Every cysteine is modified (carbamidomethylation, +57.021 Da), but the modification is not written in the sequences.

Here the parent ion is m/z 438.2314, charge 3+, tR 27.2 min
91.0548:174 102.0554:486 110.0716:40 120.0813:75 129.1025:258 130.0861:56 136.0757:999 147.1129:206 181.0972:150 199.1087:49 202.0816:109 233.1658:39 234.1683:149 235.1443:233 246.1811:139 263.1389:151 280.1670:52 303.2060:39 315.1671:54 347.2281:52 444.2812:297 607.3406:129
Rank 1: VYSNIEYPTVK (0.99)
Modified residues: none
Theoretical neutral mass: 1311.6711 Da
Precursor error: +1.0 ppm
Cleavages seen: 6 of 10
Order not fixed by the main ion series: V1-Y2, S3-E6
Assignments:
91.0548 174 ?
102.0554 486 Imm-E
110.0716 40 ?
120.0813 75 ?
129.1025 258 y1-H2O
130.0861 56 y1-NH3
136.0757 999 Imm-Y
147.1129 206 y1
181.0972 150 int(PT-H2O)
199.1087 49 int(PT)
202.0816 109 int(SN)
233.1658 39 ?
234.1683 149 ?
235.1443 233 a2
246.1811 139 y2
263.1389 151 b2
280.1670 52 ?
303.2060 39 ?
315.1671 54 int(SNI)
347.2281 52 y3
444.2812 297 y4
607.3406 129 y5

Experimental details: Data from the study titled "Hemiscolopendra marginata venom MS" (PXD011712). In terms of species, the sample is from Hemiscolopendra marginata. Recorded for this sample: material: whole venom; treatment: spiked with E. coli protein standards. enzyme=trypsin. Which instrument? Q Exactive.